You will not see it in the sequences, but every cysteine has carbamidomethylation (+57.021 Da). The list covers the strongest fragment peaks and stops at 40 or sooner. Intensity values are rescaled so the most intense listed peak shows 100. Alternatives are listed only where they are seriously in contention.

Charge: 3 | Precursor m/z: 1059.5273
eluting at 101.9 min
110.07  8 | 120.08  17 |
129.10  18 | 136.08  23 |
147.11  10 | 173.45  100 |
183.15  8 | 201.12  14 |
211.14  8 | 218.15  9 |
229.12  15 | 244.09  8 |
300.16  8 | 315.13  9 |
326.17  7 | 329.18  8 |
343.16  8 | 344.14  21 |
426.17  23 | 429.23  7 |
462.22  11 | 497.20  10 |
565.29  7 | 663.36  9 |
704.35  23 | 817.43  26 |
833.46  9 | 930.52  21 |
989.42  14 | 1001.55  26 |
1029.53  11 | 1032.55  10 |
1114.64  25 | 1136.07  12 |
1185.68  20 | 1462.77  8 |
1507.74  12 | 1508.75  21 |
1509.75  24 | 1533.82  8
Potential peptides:
#1 VEDISMANEVLNEAQANYALALLELDEAK (99%)
Modifications: none; Formula: C137H222N34O50S; Calculated mass: 3175.5595 Da; Precursor mass error: +0.2 ppm; Matched intensity: 51%; Backbone bonds with an ion: 14 of 28; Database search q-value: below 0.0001; Neutral mass: 3175.560 Da; Stretches of unproven order: V1-E2, I4-E9, V10-Q15, N17-Y18, E24-L25, D26-E27
Peak identities: y1 = 147.11; y2 = 218.15; y4 = 462.22; y6 = 704.35; y7 = 817.43; y8 = 930.52; y9 = 1001.55; y10 = 1114.64; y11 = 1185.68; y13 = 1462.77; y14 = 1533.82; b2 = 229.12; b3 = 344.14; b9 = 989.42; y1-H2O = 129.10; y3-H2O = 329.18; a2 = 201.12; internal NE = 244.09; internal ANE = 315.13; internal NEV = 343.16; immonium Y = 136.08

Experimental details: Species in the dataset: Sulfurospirillum multivorans and Sulfurospirillum cavolei NBRC 109482. Sample details: material: cells; extract: crude extract, short SDS gel cleanup. Digested with trypsin. Which instrument and fragmentation? Orbitrap Fusion and HCD.